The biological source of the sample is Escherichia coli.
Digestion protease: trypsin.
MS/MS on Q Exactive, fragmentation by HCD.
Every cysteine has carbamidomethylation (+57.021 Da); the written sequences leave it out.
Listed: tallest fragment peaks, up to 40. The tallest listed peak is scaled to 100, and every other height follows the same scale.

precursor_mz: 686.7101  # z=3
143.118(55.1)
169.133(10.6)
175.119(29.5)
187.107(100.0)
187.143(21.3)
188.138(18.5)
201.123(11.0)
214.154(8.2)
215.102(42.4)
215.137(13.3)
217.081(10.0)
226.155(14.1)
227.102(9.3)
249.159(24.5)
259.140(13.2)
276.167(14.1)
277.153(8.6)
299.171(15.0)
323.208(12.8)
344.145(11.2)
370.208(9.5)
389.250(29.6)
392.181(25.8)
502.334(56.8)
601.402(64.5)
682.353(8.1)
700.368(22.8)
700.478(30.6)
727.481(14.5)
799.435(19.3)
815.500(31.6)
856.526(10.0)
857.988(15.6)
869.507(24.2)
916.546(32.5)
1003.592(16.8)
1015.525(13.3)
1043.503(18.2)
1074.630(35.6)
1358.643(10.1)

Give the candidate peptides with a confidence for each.
DVEPPKFTEVTDVVLITR, high, 99%

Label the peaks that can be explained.
175.119 → y1
187.107 → a2
187.143 → internal-IT-CO
201.123 → internal-VT
215.102 → b2
215.137 → internal-IT
217.081 → internal-TD
226.155 → internal-PK
227.102 → internal-EP
259.140 → y2-NH3
276.167 → y2
323.208 → internal-PPK
344.145 → b3
389.250 → y3
502.334 → y4
601.402 → y5
700.368 → internal-PPKFTE
700.478 → y6
815.500 → y7
857.988 → y15++
916.546 → y8
1043.503 → b9
1358.643 → b12